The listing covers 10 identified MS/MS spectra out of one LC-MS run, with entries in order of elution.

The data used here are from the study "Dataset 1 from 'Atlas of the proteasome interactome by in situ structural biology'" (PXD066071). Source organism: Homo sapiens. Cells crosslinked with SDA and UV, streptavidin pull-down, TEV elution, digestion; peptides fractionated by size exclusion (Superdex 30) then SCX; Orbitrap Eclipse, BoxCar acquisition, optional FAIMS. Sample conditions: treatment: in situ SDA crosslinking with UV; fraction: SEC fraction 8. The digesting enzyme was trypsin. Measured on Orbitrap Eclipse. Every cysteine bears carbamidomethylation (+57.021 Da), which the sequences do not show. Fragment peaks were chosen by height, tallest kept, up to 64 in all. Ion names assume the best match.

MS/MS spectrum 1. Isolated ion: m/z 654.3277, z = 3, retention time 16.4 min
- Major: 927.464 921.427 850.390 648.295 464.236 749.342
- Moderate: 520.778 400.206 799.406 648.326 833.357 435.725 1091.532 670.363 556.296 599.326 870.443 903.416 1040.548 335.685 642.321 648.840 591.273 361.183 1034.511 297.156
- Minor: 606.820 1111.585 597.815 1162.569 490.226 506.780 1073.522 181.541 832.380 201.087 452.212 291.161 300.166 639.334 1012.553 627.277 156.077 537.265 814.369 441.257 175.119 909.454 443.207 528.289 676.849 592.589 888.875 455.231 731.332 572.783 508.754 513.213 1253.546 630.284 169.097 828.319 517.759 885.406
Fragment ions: y1+ 175.119 | AE internal 201.087 | b7-H2O++ 291.161 | b7++ 300.166 | b8++ 335.685 | y3+ 361.183 | b9++ 400.206 | b10++ 435.725 | b5+ 441.257 | y9-H2O++ 452.212 | b11-H2O++ 455.231 | b11++ 464.236 | y4+ 490.226 | y10-H2O++ 508.754 | y10++ 517.759 | b12++ 520.778 | b6+ 528.289 | y11-H2O++ 537.265 | b13++ 556.296 | y12-H2O++ 572.783 | y5+ 591.273 | b14-H2O++ 597.815 | b7+ 599.326 | b14++ 606.820 | y6-H2O+ 630.284 | y6+ 648.295 | parent-H2O+++ 648.326 | b8+ 670.363 | b16-H2O++ 676.849 | y7-H2O+ 731.332 | y7+ 749.342 | b9+ 799.406 | y8-H2O+ 832.380 | y8-NH3+ 833.357 | y8+ 850.390 | b10+ 870.443 | y9-H2O+ 903.416 | b11-H2O+ 909.454 | y9+ 921.427 | b11+ 927.464 | a12+ 1012.553 | y10+ 1034.511 | b12+ 1040.548 | y11-H2O+ 1073.522 | y11+ 1091.532 | b13+ 1111.585 | y12+ 1162.569
Sequences that fit:
1. RAAAASAAEAGIATTGTEGER (confidence 99%)
Monoisotopic mass: 1959.9610 Da
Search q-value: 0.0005
Protein: Isoform Rpn10E of 26S proteasome non-ATPase regulatory subunit 4 (PSMD4, P55036-2)

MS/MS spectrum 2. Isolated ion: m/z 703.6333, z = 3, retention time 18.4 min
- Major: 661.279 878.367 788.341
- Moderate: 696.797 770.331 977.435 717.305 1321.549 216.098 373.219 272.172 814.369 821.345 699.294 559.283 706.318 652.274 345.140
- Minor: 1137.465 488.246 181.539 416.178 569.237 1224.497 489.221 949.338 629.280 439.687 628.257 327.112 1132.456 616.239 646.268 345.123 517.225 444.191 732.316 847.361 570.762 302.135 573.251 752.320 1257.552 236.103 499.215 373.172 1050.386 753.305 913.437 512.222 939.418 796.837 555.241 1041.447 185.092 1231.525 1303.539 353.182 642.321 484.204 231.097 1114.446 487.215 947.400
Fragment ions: PS internal 185.092 | b2+ 216.098 | TE internal 231.097 | y2+ 272.172 | EAT internal 302.135 | PSC-H2O internal 327.112 | PSC internal 345.123 | b3+ 345.140 | ATEA internal 373.172 | y3+ 373.219 | b4+ 416.178 | y8++ 439.687 | PSCV internal 444.191 | y4+ 488.246 | y9++ 489.221 | b5-H2O+ 499.215 | b5+ 517.225 | y5+ 559.283 | y10++ 569.237 | PSCVGD internal 616.239 | b6-H2O+ 628.257 | y12-CH4SO++ 629.280 | y6-CH4SO+ 642.321 | b6+ 646.268 | y12-H2O++ 652.274 | y12++ 661.279 | y13++ 696.797 | b7-H2O+ 699.294 | y6+ 706.318 | b7+ 717.305 | y14++ 732.316 | b8-H2O+ 770.331 | b8+ 788.341 | y15++ 796.837 | y8-CH4SO+ 814.369 | y7+ 821.345 | y16++ 847.361 | y8+ 878.367 | y9-CH4SO+ 913.437 | y18++ 947.400 | y9+ 977.435 | b11-H2O+ 1114.446 | b11+ 1132.456 | y10+ 1137.465 | y11+ 1224.497 | b12+ 1231.525 | y12-CH4SO+ 1257.552 | y12-H2O+ 1303.539 | y12+ 1321.549
Sequences that fit:
1. SQEATEAAPSCVGDM(+15.99)ADTPR (confidence 99%)
Monoisotopic mass: 2107.8786 Da
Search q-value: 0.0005
Protein: Septin-9 (SEPTIN9, Q9UHD8)

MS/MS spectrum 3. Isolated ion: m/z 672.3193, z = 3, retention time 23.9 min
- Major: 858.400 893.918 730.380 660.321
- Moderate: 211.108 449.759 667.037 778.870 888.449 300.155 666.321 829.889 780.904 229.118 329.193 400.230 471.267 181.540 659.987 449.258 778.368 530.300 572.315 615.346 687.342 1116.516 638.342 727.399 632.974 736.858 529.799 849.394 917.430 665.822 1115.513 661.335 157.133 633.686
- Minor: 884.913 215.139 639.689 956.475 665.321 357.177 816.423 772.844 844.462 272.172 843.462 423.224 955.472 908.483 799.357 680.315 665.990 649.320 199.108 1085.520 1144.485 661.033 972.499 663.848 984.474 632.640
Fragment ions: b2-H2O+ 211.108 | b2+ 229.118 | b3+ 300.155 | y3+ 329.193 | b4+ 357.177 | y4+ 400.230 | y5+ 471.267 | y6+ 572.315 | parent-H2O+++ 666.321 | y14++ 680.315 | y7+ 687.342 | y15++ 736.858 | b16++ 772.844 | y8-NH3+ 799.357 | y17++ 829.889 | y18-H2O++ 849.394 | y18++ 858.400 | y19-H2O++ 884.913 | y19++ 893.918 | a10+ 956.475 | b10+ 984.474 | b11+ 1085.520
Sequences that fit:
1. (+42.01)-SVAGGEIRGDTGGEDTAAPGR (confidence 99%)
Monoisotopic mass: 2013.9352 Da
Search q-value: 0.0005
Protein: dCTP pyrophosphatase 1 (DCTPP1, Q9H773)

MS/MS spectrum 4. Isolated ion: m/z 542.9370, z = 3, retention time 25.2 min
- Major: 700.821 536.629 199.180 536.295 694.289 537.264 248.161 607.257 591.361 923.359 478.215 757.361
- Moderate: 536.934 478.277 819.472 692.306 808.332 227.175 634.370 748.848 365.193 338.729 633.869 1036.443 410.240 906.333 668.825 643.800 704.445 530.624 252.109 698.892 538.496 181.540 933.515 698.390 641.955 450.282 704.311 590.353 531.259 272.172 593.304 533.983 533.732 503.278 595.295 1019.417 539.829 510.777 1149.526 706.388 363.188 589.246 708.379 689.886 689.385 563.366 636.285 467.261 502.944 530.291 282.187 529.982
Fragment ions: a2+ 199.180 | b2+ 227.175 | y2+ 248.161 | NH internal 252.109 | y3+ 363.188 | LNH internal 365.193 | b7++ 410.240 | a4+ 450.282 | b8++ 467.261 | y4+ 478.215 | b4+ 478.277 | b9++ 510.777 | parent-H2O+++ 536.934 | parent-NH3+++ 537.264 | a5+ 563.366 | y5-H2O+ 589.246 | b5+ 591.361 | y5+ 607.257 | y11++ 643.800 | y12-NH3++ 692.306 | y6+ 694.289 | y12++ 700.821 | b6+ 704.445 | y13-NH3++ 748.848 | y13++ 757.361 | y7+ 808.332 | b7+ 819.472 | y8-NH3+ 906.333 | y8+ 923.359 | b8+ 933.515 | y9-NH3+ 1019.417 | y9+ 1036.443 | y10+ 1149.526
Sequences that fit:
1. LLNHILDNSEDDTK (confidence 99%)
Monoisotopic mass: 1625.7897 Da
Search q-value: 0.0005
Protein: Proteasome activator complex subunit 4 (PSME4, Q14997)

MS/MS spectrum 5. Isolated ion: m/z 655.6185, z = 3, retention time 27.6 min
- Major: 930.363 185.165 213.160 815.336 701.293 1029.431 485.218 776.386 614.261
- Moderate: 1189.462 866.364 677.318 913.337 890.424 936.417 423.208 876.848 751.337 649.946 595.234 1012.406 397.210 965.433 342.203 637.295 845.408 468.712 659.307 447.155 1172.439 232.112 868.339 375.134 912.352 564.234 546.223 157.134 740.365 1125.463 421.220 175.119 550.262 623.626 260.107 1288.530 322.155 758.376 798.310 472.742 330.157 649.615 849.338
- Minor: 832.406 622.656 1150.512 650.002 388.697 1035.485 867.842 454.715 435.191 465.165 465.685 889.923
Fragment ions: y1+ 175.119 | a2+ 185.165 | b2+ 213.160 | VC-CO internal 232.112 | VC internal 260.107 | y2+ 322.155 | b3+ 342.203 | CVD internal 375.134 | y3-CH4SO+ 421.220 | STM(+15.99)V internal 435.191 | ESTM(+15.99) internal 465.165 | y7++ 465.685 | y3+ 485.218 | y4-CH4SO+ 550.262 | y9++ 595.234 | y4+ 614.261 | y5-CH4SO+ 637.295 | parent-H2O+++ 649.615 | parent-NH3+++ 649.946 | b6-H2O+ 659.307 | b6+ 677.318 | y5+ 701.293 | y6-CH4SO+ 751.337 | b7-H2O+ 758.376 | b7+ 776.386 | y6-NH3+ 798.310 | y6+ 815.336 | y7-CH4SO+ 866.364 | y14-H2O++ 867.842 | y14-NH3++ 868.339 | y14++ 876.848 | y7-H2O+ 912.352 | y7-NH3+ 913.337 | y7+ 930.363 | b8+ 936.417 | y8-CH4SO+ 965.433 | y8-NH3+ 1012.406 | y8+ 1029.431 | b9+ 1035.485 | y9-CH4SO+ 1125.463 | b10+ 1150.512 | y9-NH3+ 1172.439 | y9+ 1189.462 | y10+ 1288.530
Sequences that fit:
1. VLESTM(+15.99)VCVDNSEYM(+15.99)R (confidence 99%)
Monoisotopic mass: 1963.8326 Da
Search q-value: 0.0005
Protein: 26S proteasome non-ATPase regulatory subunit 4 (PSMD4, P55036)

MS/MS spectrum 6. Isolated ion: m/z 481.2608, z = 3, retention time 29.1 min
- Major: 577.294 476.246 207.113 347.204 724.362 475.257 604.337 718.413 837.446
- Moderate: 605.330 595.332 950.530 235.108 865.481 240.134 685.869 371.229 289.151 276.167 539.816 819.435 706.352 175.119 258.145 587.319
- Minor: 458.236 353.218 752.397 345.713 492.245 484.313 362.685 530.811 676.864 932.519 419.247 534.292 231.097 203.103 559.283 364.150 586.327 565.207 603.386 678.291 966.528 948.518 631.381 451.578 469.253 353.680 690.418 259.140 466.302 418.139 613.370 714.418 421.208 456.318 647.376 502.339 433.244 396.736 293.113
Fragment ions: y1+ 175.119 | TE-CO internal 203.103 | a2+ 207.113 | TE internal 231.097 | b2+ 235.108 | EK-H2O internal 240.134 | EK internal 258.145 | y2-NH3+ 259.140 | y2+ 276.167 | y5++ 289.151 | YE internal 293.113 | y3+ 347.204 | EKI-H2O internal 353.218 | y6-H2O++ 353.680 | y6++ 362.685 | b3+ 364.150 | EKI internal 371.229 | YEK internal 421.208 | b7++ 433.244 | y4-H2O+ 458.236 | parent-H2O+++ 475.257 | y4+ 476.246 | EKIL internal 484.313 | b4+ 492.245 | KILF internal 502.339 | y9-H2O++ 530.811 | YEKI internal 534.292 | y9++ 539.816 | y5-H2O+ 559.283 | y5+ 577.294 | b5-H2O+ 587.319 | y10-H2O++ 595.332 | y10++ 604.337 | b5+ 605.330 | y11-H2O++ 676.864 | y11++ 685.869 | a6+ 690.418 | y6-H2O+ 706.352 | b6+ 718.413 | y6+ 724.362 | y7-H2O+ 819.435 | y7+ 837.446 | b7+ 865.481 | y8-H2O+ 932.519 | b8-H2O+ 948.518 | y8+ 950.530 | b8+ 966.528
Sequences that fit:
1. AYEKILFTEATR (confidence 99%)
Monoisotopic mass: 1440.7613 Da
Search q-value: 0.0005
Protein: 26S proteasome non-ATPase regulatory subunit 8 (PSMD8, P48556)

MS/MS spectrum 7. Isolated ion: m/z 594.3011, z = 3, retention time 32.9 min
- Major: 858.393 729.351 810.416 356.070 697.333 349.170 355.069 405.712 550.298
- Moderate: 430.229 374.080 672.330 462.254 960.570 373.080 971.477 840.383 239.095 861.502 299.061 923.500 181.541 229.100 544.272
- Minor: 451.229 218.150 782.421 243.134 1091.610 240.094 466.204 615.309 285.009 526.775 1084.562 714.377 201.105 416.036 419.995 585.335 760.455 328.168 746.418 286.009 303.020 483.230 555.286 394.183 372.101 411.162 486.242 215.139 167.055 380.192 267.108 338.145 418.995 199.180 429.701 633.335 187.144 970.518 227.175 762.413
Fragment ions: LL-CO internal 199.180 | EI-CO internal 215.139 | y2+ 218.150 | LL internal 227.175 | EI internal 243.134 | b2+ 267.108 | b6++ 349.170 | b3+ 380.192 | b7++ 405.712 | y9++ 429.701 | y4+ 430.229 | b4+ 451.229 | b8++ 462.254 | y10++ 486.242 | b9++ 526.775 | y5+ 544.272 | b5+ 550.298 | b10++ 555.286 | y6+ 615.309 | b6-CH4SO+ 633.335 | y7+ 672.330 | b6+ 697.333 | y8+ 729.351 | b7-CH4SO+ 746.418 | a7+ 782.421 | b7+ 810.416 | y9-H2O+ 840.383 | y9+ 858.393 | b8+ 923.500 | y10+ 971.477 | y11+ 1084.562
Sequences that fit:
1. HEIAVM(+15.99)LLEGGANPDAK (confidence 99%)
Monoisotopic mass: 1779.8825 Da
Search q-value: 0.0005
Protein: 26S proteasome non-ATPase regulatory subunit 10 (PSMD10, O75832)

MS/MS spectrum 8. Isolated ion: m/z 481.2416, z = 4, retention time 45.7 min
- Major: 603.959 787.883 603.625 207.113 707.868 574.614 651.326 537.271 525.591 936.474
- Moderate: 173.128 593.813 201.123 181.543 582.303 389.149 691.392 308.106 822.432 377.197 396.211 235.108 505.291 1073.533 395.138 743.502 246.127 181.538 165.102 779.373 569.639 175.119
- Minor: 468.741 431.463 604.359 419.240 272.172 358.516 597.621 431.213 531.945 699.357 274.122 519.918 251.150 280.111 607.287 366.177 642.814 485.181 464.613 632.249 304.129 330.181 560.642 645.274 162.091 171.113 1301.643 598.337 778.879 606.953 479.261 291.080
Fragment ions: a2+ 173.128 | y1+ 175.119 | b2+ 201.123 | SF-CO internal 207.113 | SF internal 235.108 | CL-CO internal 246.127 | IH internal 251.150 | CL internal 274.122 | FC-CO internal 280.111 | FC internal 308.106 | b3-H2O+ 330.181 | y9+++ 358.516 | DIH internal 366.177 | y3+ 377.197 | CLD internal 389.149 | SFC internal 395.138 | y10+++ 396.211 | y14++++ 431.213 | y14++++ 13C 431.463 | y8++ 468.741 | LDIH internal 479.261 | y4+ 505.291 | y13+++ 525.591 | y9++ 537.271 | y14+++ 574.614 | y10++ 593.813 | y15+++ 603.625 | y15+++ 13C 603.959 | y5+ 604.359 | y11-NH3++ 642.814 | y11++ 651.326 | y6+ 691.392 | y12-NH3++ 699.357 | y12++ 707.868 | y13-H2O++ 778.879 | y13-NH3++ 779.373 | y13++ 787.883 | y7+ 822.432 | y8+ 936.474 | y9+ 1073.533 | y11+ 1301.643
Sequences that fit:
1. ISFCLDIHNMSVKAMR (confidence 99%)
Monoisotopic mass: 1920.9372 Da
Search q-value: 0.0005
Protein: 26S proteasome non-ATPase regulatory subunit 3 (PSMD3, O43242)

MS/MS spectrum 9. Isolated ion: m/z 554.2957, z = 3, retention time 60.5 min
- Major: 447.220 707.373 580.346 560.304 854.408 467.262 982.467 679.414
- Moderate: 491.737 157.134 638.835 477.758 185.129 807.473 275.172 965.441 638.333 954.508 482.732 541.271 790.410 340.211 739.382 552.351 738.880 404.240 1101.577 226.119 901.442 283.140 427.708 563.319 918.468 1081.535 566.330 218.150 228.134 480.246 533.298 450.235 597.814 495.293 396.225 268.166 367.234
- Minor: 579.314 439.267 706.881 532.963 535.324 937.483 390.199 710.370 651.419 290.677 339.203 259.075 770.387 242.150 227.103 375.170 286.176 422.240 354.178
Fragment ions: a2+ 157.134 | b2+ 185.129 | y2+ 218.150 | PQ internal 226.119 | VQ internal 228.134 | b3+ 242.150 | y3+ 275.172 | GPQ internal 283.140 | b4+ 339.203 | AGPQ internal 354.178 | VQM(+15.99) internal 375.170 | y4+ 390.199 | GPQL internal 396.225 | y8++ 427.708 | a5+ 439.267 | y5+ 447.220 | b5-NH3+ 450.235 | b5+ 467.262 | y9-H2O++ 482.732 | y9++ 491.737 | parent-CH4SO+++ 532.963 | parent-CH4SO+++ 13C 533.298 | y10++ 541.271 | a6+ 552.351 | y6+ 560.304 | b6-NH3+ 563.319 | PQLVQ internal 566.330 | b6+ 580.346 | y11++ 597.814 | a7+ 651.419 | b7+ 679.414 | y14-CH4SO++ 706.881 | y7+ 707.373 | y13++ 710.370 | y14++ 738.880 | y14++ 13C 739.382 | y8-CH4SO+ 790.410 | b8+ 807.473 | y8+ 854.408 | y9-CH4SO+ 918.468 | b9-NH3+ 937.483 | b9+ 954.508 | y9-NH3+ 965.441 | y9+ 982.467 | y10+ 1081.535 | b10+ 1101.577
Sequences that fit:
1. LAGPQLVQM(+15.99)FIGDGAK (confidence 99%)
Monoisotopic mass: 1659.8654 Da
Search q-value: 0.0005
Protein: 26S proteasome regulatory subunit 6A (PSMC3, P17980)

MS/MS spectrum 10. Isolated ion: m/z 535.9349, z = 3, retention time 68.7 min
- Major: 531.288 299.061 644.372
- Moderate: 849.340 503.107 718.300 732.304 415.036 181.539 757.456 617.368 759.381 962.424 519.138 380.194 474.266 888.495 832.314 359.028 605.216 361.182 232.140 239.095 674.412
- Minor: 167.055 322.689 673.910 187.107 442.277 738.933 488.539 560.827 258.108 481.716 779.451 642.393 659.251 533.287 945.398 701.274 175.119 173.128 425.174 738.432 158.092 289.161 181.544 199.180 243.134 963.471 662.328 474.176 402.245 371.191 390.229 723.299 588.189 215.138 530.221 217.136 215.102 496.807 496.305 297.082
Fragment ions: a2+ 158.092 | y1+ 175.119 | LE-CO internal 215.138 | y2+ 232.140 | LE internal 243.134 | y6++ 322.689 | y3+ 361.182 | b4+ 474.176 | y4+ 474.266 | y5+ 531.288 | b5-NH3+ 588.189 | b5+ 605.216 | y6+ 644.372 | b6-NH3+ 701.274 | b6+ 718.300 | y7+ 757.456 | b7-NH3+ 832.314 | b7+ 849.340 | y8+ 888.495 | b8-NH3+ 945.398 | b8+ 962.424
Sequences that fit:
1. NACQMLMILGLEGR (confidence 99%)
Monoisotopic mass: 1604.7837 Da
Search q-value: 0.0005
Protein: Cullin-3 (CUL3, Q13618)